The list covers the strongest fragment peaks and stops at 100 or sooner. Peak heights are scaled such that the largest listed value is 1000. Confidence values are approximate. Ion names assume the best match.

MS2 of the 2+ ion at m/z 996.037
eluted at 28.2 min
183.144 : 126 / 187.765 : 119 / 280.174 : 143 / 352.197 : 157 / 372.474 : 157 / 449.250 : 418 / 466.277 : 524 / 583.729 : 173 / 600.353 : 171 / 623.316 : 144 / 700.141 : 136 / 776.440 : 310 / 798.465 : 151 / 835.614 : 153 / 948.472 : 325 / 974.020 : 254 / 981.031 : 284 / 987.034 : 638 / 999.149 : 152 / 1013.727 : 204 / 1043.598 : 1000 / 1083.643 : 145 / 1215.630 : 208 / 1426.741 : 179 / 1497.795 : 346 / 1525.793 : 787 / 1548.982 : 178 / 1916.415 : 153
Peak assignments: y4 = 466.277 | y8 = 776.440 | y11 +PVA = 1043.598 | y12^2+ +R = 600.353 | b10 = 948.472 | b13 +PVA = 1215.630 | b17 = 1525.793 | y3-17 = 352.197 | y4-17 = 449.250 | a17 = 1497.795 | parent-18^2+ = 987.034
Possible sequences: {"AATSSSSSLRPVAPAAAPPPR": "60%", "another sequence or form": "40%"}
Precursor neutral mass: 1990.059 Da

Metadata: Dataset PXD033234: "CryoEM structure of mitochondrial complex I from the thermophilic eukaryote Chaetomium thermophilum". Sample origin: Thermochaetoides thermophila. Sample details: material: purified mitochondrial complex I. Protease for the digest: trypsin. These are HCD spectra acquired on Orbitrap Fusion Lumos.